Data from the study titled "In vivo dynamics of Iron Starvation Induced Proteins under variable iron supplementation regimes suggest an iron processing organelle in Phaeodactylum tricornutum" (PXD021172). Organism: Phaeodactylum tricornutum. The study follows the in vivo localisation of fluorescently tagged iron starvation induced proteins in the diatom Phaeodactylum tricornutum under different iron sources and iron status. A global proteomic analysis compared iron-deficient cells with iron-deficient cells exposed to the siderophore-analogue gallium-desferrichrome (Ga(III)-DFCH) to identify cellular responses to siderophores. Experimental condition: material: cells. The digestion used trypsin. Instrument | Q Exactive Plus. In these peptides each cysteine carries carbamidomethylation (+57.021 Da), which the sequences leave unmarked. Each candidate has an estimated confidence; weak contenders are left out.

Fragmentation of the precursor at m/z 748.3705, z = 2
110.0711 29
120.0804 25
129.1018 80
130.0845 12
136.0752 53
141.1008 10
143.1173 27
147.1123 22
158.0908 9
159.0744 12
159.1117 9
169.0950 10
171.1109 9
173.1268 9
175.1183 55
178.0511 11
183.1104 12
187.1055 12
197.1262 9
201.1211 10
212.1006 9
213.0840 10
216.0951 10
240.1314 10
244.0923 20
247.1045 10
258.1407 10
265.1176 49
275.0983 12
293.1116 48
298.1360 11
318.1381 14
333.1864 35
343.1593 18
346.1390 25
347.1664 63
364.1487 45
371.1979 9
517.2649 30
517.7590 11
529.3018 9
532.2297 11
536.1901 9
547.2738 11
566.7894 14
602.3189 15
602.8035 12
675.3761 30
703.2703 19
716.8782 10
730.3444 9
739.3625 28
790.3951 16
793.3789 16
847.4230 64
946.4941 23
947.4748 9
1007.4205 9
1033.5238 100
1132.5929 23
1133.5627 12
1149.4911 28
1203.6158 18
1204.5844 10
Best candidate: EYAVSVGDKVDASR
Confidence in the match: very strong, 99%
Runners-up: none close
Monoisotopic mass: 1494.7314 Da
Share of listed intensity explained: 54%
Backbone bonds with an ion: 9 of 13
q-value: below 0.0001
Protein match: GrpE protein homolog (PTTT1_LOCUS30162, A0A8J9S7T3)
Position in protein: 59-72
Species: Phaeodactylum tricornutum
Residues the ladder does not order: E1-Y2, K9-D11, A12-S13
Matched peaks: 1033.5238 = y10 | 847.4230 = y8 | 175.1183 = y1 | 136.0752 = Y immonium | 265.1176 = a2 | 293.1116 = b2 | 364.1487 = b3 | 333.1864 = y3 | 517.2649 = y10^2 | 675.3761 = y6 | 739.3625 = p-H2O^2 | 143.1173 = internal AV-CO | 346.1390 = b3-H2O | 946.4941 = y9 | 1132.5929 = y11 | 790.3951 = y7 | 602.3189 = y12^2 | 159.0744 = internal AS | 187.1055 = internal VS | 275.0983 = b2-H2O | 169.0950 = internal VS-H2O | 158.0908 = y1-NH3 | 171.1109 = internal AV | 159.1117 = internal VS-CO